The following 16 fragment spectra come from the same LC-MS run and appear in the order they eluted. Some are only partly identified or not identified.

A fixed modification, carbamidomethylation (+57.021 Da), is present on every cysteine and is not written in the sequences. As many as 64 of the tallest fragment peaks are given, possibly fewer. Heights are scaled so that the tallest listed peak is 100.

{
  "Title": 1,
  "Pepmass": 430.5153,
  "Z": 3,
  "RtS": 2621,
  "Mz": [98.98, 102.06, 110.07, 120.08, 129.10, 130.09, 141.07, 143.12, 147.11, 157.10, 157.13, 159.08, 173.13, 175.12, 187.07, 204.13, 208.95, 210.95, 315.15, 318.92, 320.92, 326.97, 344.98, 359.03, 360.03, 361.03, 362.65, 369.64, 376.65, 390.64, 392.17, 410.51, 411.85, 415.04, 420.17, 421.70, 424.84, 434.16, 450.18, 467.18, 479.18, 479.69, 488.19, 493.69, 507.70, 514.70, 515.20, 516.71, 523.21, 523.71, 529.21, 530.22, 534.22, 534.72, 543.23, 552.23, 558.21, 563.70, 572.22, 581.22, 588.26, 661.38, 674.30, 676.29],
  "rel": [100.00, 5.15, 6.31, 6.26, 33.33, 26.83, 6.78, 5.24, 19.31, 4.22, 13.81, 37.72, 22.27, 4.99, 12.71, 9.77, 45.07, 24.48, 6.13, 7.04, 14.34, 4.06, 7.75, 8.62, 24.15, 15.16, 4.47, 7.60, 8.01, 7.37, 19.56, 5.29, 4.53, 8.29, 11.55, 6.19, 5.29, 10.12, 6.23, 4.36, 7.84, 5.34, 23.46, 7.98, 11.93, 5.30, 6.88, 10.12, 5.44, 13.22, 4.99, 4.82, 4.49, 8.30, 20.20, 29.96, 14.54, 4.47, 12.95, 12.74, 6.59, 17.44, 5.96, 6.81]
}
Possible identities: {"DAAVQSQEFEK and a calcium ion in place of two protons (+37.947 Da), position not fixed by the fragments": "40%"}
Peaks accounted for: immonium E 102.06 | immonium F 120.08 | y1-H2O 129.10 | y1-NH3 130.09 | y1 147.11 | a2 159.08 | b2 187.07 | y10+++ 392.17 | prec-NH3+++ 424.84 | y7++ 467.18 | y8-H2O++ 507.70 | y8++ 516.71 | y9-H2O++ 543.23 | y9++ 552.23

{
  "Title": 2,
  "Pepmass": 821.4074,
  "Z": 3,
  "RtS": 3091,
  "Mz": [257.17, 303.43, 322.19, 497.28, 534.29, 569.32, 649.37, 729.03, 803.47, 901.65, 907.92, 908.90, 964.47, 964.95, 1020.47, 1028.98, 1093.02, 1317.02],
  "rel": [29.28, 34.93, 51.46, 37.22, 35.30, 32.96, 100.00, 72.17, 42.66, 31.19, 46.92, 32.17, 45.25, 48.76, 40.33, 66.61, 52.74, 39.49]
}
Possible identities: {"LYKELGVHDADSLKEACEQQK picked at isotope +1": "90%"}
Peaks accounted for: b4 534.29 | y19+++ 729.03 | b7 803.47 | y16++ 907.92 | y17++ 964.47 | y8 1020.47 | y18++ 1028.98 | y19++ 1093.02

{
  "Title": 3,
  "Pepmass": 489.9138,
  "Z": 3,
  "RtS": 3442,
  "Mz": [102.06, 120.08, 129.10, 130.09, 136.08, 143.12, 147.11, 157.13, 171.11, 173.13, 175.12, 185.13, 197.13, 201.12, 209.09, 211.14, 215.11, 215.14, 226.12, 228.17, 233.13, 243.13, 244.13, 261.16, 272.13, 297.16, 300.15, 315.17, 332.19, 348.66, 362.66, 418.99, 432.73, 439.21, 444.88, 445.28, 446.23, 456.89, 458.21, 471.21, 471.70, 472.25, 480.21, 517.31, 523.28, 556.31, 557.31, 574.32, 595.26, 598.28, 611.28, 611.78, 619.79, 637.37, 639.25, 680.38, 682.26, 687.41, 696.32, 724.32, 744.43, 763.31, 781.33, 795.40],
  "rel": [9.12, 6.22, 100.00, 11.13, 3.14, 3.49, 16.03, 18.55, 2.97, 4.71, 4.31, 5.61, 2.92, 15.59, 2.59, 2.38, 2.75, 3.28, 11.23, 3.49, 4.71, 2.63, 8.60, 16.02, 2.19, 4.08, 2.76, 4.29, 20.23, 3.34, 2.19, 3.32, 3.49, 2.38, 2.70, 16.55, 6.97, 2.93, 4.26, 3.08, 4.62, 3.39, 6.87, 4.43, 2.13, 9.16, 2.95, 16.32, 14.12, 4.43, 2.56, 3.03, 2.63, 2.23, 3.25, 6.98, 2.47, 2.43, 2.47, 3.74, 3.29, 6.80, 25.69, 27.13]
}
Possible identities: {"VKDIDEGIELANK with an aluminium ion in place of three protons (+23.958 Da); the site is not settled": "90%"}
Peaks accounted for: immonium E 102.06 | y1-H2O 129.10 | y1-NH3 130.09 | y1 147.11 | b2-NH3 211.14 | b2 228.17 | y2-NH3 244.13 | y2 261.16 | y3-NH3 315.17 | y3 332.19 | b6++ 362.66 | y4 445.28 | y12+++ 456.89 | y5-H2O 556.31 | y5 574.32 | b5 595.26 | y11-H2O++ 611.78 | y6 687.41 | b6 724.32 | y7 744.43 | b7-H2O 763.31 | b7 781.33

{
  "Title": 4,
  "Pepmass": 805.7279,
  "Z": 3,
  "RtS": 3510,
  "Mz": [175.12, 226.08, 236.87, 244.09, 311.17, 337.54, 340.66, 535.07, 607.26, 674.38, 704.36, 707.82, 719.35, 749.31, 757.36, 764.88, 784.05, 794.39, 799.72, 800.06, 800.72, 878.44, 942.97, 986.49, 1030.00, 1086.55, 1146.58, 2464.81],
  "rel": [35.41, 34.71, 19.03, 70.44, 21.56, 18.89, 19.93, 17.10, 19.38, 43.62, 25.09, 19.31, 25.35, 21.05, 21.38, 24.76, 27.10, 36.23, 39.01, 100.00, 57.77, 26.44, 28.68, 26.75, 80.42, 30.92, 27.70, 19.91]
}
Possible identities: {"ENISSEQVVFNGEASKEEIKR and a sodium ion in place of a proton (+21.982 Da), position not fixed by the fragments": "40%"}
Peaks accounted for: y1 175.12 | b2-H2O 226.08 | b2 244.09 | y5 674.38 | prec-H2O+++ 799.72 | prec-NH3+++ 800.06 | y15++ 878.44 | y16++ 942.97 | b9 986.49 | y18++ 1030.00 | y19++ 1086.55

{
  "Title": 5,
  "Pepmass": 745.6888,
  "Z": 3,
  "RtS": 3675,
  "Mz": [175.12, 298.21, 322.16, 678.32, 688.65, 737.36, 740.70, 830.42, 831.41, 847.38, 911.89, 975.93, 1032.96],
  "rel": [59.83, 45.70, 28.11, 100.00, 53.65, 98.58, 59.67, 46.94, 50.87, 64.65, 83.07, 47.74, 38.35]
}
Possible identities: {"GLLQESHEEVYRDPYQDR picked at isotope +1": "90%"}
Peaks accounted for: y1 175.12 | y5 678.32 | y16+++ 688.65 | y13++ 847.38 | y14++ 911.89 | y15++ 975.93

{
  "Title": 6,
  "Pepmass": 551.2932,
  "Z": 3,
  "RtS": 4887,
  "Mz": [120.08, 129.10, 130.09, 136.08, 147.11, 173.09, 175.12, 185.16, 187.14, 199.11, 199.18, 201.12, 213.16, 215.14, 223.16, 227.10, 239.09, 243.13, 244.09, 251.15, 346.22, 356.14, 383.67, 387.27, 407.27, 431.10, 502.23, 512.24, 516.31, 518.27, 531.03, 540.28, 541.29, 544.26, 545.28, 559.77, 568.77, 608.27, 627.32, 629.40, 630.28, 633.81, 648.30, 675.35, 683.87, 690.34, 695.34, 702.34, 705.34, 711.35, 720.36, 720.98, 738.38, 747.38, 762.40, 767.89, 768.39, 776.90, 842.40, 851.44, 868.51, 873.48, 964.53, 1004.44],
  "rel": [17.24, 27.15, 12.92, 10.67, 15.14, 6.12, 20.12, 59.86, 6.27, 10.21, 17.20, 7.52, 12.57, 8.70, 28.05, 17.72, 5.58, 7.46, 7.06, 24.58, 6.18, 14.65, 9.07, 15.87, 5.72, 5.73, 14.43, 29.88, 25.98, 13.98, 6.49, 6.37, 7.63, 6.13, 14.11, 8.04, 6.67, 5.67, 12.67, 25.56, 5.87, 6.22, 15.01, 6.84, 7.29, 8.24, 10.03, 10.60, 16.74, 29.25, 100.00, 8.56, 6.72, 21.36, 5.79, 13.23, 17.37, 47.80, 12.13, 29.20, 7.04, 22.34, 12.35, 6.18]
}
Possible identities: {"VLGEISEEKLEIVR with a potassium ion in place of a proton (+37.956 Da) (unlocalised)": "90%"}
Peaks accounted for: y1 175.12 | a2 185.16 | int. IS 201.12 | b2 213.16 | int. EI-CO 215.14 | int. EI 243.13 | y3 387.27 | b9++ 512.24 | y4 516.31 | y8-H2O++ 518.27 | prec-H2O+++ 545.28 | y10++ 627.32 | y5 629.40 | y12-H2O++ 711.35 | y12++ 720.36 | y13-H2O++ 767.89 | y13-NH3++ 768.39 | y13++ 776.90 | y7-H2O 868.51

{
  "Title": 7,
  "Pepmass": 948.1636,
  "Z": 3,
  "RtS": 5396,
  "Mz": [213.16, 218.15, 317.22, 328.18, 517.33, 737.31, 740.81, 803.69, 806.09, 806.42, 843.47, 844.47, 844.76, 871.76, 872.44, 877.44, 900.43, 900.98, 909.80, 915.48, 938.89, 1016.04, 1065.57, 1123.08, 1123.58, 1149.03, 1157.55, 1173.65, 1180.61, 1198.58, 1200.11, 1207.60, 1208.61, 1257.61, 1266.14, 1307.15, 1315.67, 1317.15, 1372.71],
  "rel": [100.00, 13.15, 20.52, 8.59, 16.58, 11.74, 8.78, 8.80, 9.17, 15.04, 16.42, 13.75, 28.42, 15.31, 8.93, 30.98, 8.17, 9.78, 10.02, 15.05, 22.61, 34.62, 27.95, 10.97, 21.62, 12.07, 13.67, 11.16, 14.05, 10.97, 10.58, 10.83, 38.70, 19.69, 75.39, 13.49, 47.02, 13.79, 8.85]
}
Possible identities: {"VLVN[Deamidated]GNDVTEDIRKDEVSNQVSIVAK": "85%"}
Peaks accounted for: b2 213.16 | y2 218.15 | y3 317.22 | int. LVN[Deamidated] 328.18 | y5 517.33 | y15++ 843.47 | y24+++ 877.44 | y16++ 900.98 | y18++ 1016.04 | y19++ 1065.57 | y20++ 1123.08 | y20++ isotope 1123.58 | b11 1157.55 | y11 1173.65 | b22-NH3++ 1198.58 | y22-NH3++ 1200.11 | y22++ 1208.61 | y23-NH3++ 1257.61 | y23++ 1266.14 | y24-NH3++ 1307.15 | y24++ 1315.67

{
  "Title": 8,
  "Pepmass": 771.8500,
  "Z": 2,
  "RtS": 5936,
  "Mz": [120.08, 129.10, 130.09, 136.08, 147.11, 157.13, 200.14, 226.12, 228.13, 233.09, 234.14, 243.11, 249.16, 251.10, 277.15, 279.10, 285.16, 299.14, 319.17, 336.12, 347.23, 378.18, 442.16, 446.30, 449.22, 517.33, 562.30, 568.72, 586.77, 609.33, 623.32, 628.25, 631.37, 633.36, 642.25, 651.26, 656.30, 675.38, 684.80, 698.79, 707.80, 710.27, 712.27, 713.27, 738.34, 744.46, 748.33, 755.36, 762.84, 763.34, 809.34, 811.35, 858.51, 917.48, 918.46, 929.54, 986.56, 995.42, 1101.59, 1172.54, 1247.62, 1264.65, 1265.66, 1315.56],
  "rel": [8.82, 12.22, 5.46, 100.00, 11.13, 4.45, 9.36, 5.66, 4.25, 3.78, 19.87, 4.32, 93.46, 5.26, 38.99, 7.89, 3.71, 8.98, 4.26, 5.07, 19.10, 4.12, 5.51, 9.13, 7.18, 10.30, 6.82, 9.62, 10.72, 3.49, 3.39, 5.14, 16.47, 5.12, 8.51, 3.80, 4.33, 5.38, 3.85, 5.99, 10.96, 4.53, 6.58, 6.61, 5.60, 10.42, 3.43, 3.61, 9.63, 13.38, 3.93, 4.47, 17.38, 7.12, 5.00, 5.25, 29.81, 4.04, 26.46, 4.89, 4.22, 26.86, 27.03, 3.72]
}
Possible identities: unidentified

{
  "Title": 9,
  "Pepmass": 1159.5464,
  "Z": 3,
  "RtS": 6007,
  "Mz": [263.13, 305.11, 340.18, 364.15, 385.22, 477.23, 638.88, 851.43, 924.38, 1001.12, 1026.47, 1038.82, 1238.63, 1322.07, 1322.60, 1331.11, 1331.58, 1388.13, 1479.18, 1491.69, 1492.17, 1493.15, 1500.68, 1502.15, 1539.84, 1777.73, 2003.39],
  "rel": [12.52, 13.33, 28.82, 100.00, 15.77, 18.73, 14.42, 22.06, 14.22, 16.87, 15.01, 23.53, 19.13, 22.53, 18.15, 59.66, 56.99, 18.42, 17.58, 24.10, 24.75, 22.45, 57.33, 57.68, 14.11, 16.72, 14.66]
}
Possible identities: {"AYELPELPYAYDALEPHIDKETMNIHHTK plus a calcium ion in place of two protons (+37.947 Da), site not determined": "40%"}
Peaks accounted for: int. ELP 340.18 | b3 364.15 | y3 385.22 | b4 477.23 | y10 1238.63 | y22-NH3++ 1322.60 | y22++ 1331.11 | y25-H2O++ 1491.69 | y25-NH3++ 1492.17 | y25++ 1500.68

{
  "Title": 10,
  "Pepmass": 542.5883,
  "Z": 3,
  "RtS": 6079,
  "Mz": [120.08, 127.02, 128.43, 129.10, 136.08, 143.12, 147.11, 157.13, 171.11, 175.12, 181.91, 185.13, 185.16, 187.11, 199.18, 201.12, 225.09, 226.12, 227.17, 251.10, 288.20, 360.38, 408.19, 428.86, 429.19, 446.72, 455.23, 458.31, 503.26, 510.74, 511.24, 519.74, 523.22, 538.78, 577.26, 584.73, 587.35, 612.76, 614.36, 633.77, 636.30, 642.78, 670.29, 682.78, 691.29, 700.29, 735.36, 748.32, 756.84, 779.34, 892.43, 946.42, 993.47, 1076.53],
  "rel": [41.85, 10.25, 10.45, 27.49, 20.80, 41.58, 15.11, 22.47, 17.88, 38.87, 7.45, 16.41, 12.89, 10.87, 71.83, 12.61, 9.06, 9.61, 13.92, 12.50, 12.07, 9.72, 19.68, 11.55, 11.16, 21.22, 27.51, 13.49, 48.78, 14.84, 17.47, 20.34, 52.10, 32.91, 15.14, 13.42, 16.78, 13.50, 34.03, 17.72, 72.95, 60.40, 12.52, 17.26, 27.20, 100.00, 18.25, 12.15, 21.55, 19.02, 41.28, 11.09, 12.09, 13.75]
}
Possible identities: {"LIDMDEVGQEAVLR plus a calcium ion in place of two protons (+37.947 Da), site not determined": "90%"}
Peaks accounted for: int. AV-CO 143.12 | int. AV 171.11 | y1 175.12 | a2 199.18 | b2 227.17 | y2 288.20 | y11+++ 428.86 | y8-NH3++ 446.72 | y8++ 455.23 | y4 458.31 | y9-H2O++ 510.74 | y9-NH3++ 511.24 | y9++ 519.74 | y10++ 577.26 | y11-H2O++ 633.77 | y11++ 642.78 | y12-H2O++ 691.29 | y12++ 700.29 | y13-NH3++ 748.32 | y13++ 756.84 | y8-NH3 892.43

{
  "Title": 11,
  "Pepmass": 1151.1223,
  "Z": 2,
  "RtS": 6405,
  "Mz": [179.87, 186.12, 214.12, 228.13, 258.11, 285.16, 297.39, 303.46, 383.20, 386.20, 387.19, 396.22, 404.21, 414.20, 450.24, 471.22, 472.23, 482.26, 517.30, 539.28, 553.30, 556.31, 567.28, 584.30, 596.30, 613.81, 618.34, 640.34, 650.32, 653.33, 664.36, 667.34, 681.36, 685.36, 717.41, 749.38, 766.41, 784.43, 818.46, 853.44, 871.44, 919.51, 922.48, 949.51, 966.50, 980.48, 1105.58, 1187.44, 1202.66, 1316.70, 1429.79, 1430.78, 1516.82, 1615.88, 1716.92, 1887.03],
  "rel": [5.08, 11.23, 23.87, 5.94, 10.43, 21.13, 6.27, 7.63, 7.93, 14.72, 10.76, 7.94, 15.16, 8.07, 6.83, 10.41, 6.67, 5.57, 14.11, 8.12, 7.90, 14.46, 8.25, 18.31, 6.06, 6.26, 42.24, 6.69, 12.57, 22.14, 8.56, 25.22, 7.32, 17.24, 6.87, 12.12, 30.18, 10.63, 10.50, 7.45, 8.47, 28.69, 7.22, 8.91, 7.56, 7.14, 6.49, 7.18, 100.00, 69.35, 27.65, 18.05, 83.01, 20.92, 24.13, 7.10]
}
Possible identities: {"NVAEGLTVSINPSVTTVTIQEK picked at isotope +1": "99%"}
Peaks accounted for: a2 186.12 | b2 214.12 | int. IN 228.13 | int. QE 258.11 | b3 285.16 | y3-H2O 386.20 | y3-NH3 387.19 | y3 404.21 | b4 414.20 | b5 471.22 | y4 517.30 | a6 556.31 | b6-NH3 567.28 | b6 584.30 | y5 618.34 | b7-H2O 667.34 | b7 685.36 | y6 717.41 | b8-H2O 766.41 | b8 784.43 | y7 818.46 | b9-H2O 853.44 | b9 871.44 | y8 919.51 | y11 1202.66 | y12 1316.70 | y13 1429.79 | y14 1516.82 | y15 1615.88 | y16 1716.92 | y18 1887.03

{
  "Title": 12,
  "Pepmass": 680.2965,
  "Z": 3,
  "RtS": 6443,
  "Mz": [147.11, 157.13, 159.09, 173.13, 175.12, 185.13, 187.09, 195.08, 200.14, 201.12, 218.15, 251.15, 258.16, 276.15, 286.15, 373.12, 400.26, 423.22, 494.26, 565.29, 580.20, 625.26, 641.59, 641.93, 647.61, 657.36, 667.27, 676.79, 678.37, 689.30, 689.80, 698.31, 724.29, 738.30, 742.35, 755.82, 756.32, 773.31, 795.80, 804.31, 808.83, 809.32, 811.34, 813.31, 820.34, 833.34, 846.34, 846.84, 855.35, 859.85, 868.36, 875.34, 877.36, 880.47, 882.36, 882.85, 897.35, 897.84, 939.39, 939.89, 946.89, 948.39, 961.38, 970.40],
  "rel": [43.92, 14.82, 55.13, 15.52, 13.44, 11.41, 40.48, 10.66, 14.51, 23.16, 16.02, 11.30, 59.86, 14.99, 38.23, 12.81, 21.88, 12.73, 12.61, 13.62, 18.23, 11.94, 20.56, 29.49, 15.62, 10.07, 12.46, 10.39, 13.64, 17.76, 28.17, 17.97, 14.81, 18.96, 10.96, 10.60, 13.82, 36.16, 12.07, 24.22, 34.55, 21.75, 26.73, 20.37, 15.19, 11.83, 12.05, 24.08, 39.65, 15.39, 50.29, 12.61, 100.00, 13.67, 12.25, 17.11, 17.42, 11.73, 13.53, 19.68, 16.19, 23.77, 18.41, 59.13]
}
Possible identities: {"VWNEDQGYETTLAAFEK with a calcium ion in place of two protons (+37.947 Da); the site is not settled": "90%"}
Peaks accounted for: y1 147.11 | int. LA-CO 157.13 | immonium W 159.09 | int. LA 185.13 | a2 258.16 | y2 276.15 | b2 286.15 | y3 423.22 | y4 494.26 | y5 565.29 | y6 678.37 | y12-H2O++ 689.30 | y12-NH3++ 689.80 | y12++ 698.31 | y13++ 755.82 | y13++ isotope 756.32 | b7-H2O 811.34 | y14++ 820.34 | y15-H2O++ 868.36 | y15++ 877.36 | y8 880.47 | y16++ 970.40

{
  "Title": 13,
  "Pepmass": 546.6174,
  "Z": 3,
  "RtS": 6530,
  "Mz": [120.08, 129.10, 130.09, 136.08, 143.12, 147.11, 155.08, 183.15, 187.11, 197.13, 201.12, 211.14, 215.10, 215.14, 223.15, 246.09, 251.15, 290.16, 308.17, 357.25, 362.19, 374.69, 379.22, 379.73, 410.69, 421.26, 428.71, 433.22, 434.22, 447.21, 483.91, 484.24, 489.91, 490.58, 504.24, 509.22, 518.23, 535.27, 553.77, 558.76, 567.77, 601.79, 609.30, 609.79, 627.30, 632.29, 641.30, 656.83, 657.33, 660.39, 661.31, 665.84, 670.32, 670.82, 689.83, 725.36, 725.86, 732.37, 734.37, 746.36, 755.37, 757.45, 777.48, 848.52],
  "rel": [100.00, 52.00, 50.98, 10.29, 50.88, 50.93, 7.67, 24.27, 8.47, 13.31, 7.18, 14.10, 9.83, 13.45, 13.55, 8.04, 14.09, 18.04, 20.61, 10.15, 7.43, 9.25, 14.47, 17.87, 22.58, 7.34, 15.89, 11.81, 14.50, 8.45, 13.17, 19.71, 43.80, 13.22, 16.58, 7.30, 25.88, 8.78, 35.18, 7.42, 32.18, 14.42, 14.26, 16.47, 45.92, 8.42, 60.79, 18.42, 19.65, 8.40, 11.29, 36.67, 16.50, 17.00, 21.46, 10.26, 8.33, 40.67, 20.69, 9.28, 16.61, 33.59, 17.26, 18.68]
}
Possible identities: {"GIHLVFDQSVFPLK with a calcium ion in place of two protons (+37.947 Da); the site is not settled": "90%"}
Peaks accounted for: immonium F 120.08 | y1-H2O 129.10 | y1-NH3 130.09 | a2 143.12 | y1 147.11 | int. PL-CO 183.15 | int. SV 187.11 | int. PL 211.14 | int. IH-CO 223.15 | int. IH 251.15 | b3-H2O 290.16 | b3 308.17 | y3 357.25 | b7++ 410.69 | b4 421.26 | y12+++ 489.91 | b9-H2O++ 509.22 | b9++ 518.23 | b10-H2O++ 558.76 | b10++ 567.77 | y10++ 609.30 | y10++ isotope 609.79 | b11-H2O++ 632.29 | b11++ 641.30 | y11-H2O++ 656.83 | y11-NH3++ 657.33 | y11++ 665.84 | b12++ 689.83 | y12-H2O++ 725.36 | y12-NH3++ 725.86 | y12++ 734.37 | b13++ 746.36

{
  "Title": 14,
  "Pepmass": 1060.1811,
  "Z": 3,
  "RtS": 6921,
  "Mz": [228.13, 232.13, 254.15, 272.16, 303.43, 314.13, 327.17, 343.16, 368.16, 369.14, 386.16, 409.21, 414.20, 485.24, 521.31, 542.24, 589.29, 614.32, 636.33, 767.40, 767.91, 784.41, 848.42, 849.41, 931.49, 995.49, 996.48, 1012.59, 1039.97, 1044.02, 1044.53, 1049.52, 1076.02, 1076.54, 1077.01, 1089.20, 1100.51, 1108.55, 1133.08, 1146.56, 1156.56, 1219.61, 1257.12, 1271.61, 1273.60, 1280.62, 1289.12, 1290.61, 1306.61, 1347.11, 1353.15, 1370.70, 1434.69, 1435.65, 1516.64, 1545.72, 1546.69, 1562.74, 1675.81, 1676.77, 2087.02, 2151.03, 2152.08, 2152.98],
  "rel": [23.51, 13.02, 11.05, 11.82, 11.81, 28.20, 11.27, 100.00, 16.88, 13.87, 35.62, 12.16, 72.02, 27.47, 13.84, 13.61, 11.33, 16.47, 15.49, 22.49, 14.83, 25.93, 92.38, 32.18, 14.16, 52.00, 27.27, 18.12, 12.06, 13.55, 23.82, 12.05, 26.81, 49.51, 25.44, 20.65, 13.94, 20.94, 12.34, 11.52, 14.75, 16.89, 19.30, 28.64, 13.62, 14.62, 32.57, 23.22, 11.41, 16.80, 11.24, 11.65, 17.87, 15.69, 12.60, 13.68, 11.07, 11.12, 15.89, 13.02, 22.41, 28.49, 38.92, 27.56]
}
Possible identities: {"DVQAADPDTLPNTYLQYYLFPDDM[Oxidation]VKK picked at isotope +2": "99%"}
Peaks accounted for: int. VQ 228.13 | int. PDT 314.13 | b3 343.16 | int. QAAD 386.16 | b4 414.20 | b5 485.24 | y4 521.31 | int. PNTYL 589.29 | y5 636.33 | y7 848.42 | y8-CH4SO 931.49 | y8 995.49 | y17-CH4SO++ 1044.02 | y17++ 1076.02 | y9 1108.55 | y21-CH4SO++ 1257.12 | y10 1271.61 | y21-NH3++ 1280.62 | y21++ 1289.12 | y11-CH4SO 1370.70 | y11 1434.69 | y12-NH3 1545.72 | y12 1562.74 | y13 1675.81 | y17 2151.03

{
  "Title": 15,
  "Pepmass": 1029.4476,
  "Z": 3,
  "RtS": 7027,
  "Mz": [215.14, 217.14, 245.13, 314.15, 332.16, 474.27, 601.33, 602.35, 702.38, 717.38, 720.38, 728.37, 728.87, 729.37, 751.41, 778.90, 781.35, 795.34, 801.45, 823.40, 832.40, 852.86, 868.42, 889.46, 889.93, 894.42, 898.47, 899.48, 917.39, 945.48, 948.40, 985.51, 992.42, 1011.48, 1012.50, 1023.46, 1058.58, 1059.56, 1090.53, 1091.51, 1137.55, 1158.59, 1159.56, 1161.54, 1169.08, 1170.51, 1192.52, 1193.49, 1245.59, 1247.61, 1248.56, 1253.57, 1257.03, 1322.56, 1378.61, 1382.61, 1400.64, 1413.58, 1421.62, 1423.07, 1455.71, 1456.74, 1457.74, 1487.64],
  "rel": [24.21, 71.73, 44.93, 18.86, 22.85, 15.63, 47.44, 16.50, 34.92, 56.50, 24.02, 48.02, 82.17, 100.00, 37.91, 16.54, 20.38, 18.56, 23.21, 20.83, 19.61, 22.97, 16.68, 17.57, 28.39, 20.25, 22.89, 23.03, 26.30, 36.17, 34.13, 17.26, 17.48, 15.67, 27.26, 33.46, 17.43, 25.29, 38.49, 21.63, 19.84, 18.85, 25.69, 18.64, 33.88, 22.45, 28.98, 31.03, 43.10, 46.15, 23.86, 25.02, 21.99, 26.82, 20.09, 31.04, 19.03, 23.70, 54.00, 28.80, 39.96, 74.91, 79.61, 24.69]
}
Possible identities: {"IMSLEESLEYLNEDEYCEVTPESIR plus a potassium ion in place of a proton (+37.956 Da), site not determined": "40%"}
Peaks accounted for: a2 217.14 | b2 245.13 | b3-H2O 314.15 | b3 332.16 | y5 601.33 | y6 702.38 | y7 801.45 | prec-H2O+++ 1023.46 | y9 1090.53 | y19++ 1192.52 | y10 1253.57 | y20++ 1257.03 | y11 1382.61 | y23++ 1421.62

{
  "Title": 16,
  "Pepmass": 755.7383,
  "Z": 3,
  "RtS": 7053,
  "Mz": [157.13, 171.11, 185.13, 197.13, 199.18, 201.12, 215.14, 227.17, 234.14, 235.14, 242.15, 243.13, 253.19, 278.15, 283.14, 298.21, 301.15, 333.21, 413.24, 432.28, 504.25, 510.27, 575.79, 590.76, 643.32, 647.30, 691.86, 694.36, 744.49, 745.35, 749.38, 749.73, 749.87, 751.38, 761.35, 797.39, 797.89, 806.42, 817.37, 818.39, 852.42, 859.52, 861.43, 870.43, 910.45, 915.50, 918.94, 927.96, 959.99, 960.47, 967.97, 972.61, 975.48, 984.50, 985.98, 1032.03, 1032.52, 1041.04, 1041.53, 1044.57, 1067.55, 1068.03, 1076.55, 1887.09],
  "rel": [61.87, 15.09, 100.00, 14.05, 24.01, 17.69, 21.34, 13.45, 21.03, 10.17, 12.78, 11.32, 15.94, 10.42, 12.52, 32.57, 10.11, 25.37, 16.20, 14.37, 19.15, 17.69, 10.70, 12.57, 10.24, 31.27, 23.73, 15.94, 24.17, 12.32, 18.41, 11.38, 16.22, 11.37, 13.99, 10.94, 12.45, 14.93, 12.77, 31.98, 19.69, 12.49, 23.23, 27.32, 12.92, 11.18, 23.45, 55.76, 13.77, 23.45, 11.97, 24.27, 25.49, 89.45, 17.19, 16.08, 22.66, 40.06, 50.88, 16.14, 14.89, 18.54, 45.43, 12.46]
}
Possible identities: {"IAILDEIDSGLDIDALKVVSK + a potassium ion in place of a proton (+37.956 Da) (site open)": "90%"}
Peaks accounted for: a2 157.13 | int. GL 171.11 | b2 185.13 | int. IL-CO 199.18 | int. EI-CO 215.14 | int. IL 227.17 | y2 234.14 | int. EI 243.13 | b3 298.21 | y3 333.21 | int. AILD 413.24 | y4 432.28 | y13++ 691.86 | y19+++ 694.36 | y7 744.49 | y14++ 749.38 | prec-H2O+++ 749.73 | y8 859.52 | y16-H2O++ 861.43 | y16++ 870.43 | y17-H2O++ 918.94 | y17++ 927.96 | y9 972.61 | y18-H2O++ 975.48 | y18++ 984.50 | y19-H2O++ 1032.03 | y19-NH3++ 1032.52 | y19++ 1041.04 | y20-H2O++ 1067.55 | y20-NH3++ 1068.03 | y20++ 1076.55

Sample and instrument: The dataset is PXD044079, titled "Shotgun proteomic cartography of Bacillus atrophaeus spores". Derived from Bacillus atrophaeus ATCC 9372. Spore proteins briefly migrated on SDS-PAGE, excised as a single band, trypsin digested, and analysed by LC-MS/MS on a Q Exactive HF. Sample conditions: strain: ATCC 9372; material: spores; extract: SDS-PAGE single band, trypsin digest. The digest was prepared with trypsin. For these measurements the instrument was Q Exactive HF.